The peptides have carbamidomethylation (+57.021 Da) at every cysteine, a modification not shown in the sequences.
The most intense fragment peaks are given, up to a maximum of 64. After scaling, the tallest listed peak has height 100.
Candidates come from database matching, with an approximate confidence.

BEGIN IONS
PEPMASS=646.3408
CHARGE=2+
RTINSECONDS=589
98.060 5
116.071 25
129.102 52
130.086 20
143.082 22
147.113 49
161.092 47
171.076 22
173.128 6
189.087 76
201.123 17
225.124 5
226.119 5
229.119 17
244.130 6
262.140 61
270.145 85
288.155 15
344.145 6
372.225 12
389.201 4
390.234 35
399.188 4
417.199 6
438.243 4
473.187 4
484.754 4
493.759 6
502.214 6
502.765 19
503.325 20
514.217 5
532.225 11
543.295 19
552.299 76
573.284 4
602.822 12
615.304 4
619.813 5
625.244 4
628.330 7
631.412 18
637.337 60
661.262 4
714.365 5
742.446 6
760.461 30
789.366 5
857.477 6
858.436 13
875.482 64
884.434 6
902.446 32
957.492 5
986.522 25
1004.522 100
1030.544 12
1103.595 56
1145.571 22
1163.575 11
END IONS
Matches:
  STVEDEKIKDK (0.50)
  STVEDEKLKDK (0.50)
Labelled peaks, taking the likeliest candidate: [(129.102, "y1-18"), (130.086, "y1-17"), (147.113, "y1"), (161.092, "a2"), (171.076, "b2-18"), (173.128, "int(TV-28)"), (189.087, "b2"), (201.123, "int(TV)"), (229.119, "int(VE)"), (244.130, "y2-18"), (262.140, "y2"), (270.145, "b3-18"), (288.155, "b3"), (344.145, "int(VED)"), (372.225, "y3-18"), (389.201, "a4"), (390.234, "y3"), (399.188, "b4-18"), (417.199, "b4"), (438.243, "y7(2+)"), (473.187, "int(VEDE)"), (493.759, "y8-18(2+)"), (502.214, "int(EDEK)"), (502.765, "y8(2+)"), (503.325, "y4"), (514.217, "b5-18"), (532.225, "b5"), (543.295, "y9-18(2+)"), (552.299, "y9(2+)"), (573.284, "b10(2+)"), (602.822, "y10(2+)"), (631.412, "y5"), (637.337, "p-18(2+)"), (661.262, "b6"), (742.446, "y6-18"), (760.461, "y6"), (789.366, "b7"), (857.477, "y7-18"), (875.482, "y7"), (884.434, "b8-18"), (902.446, "b8"), (986.522, "y8-18"), (1004.522, "y8"), (1030.544, "b9"), (1103.595, "y9"), (1145.571, "b10")]

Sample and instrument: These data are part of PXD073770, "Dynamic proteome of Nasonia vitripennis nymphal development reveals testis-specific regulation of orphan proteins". Species of origin: Nasonia vitripennis. Proteolysis was carried out with trypsin. The instrument used was Q Exactive HF.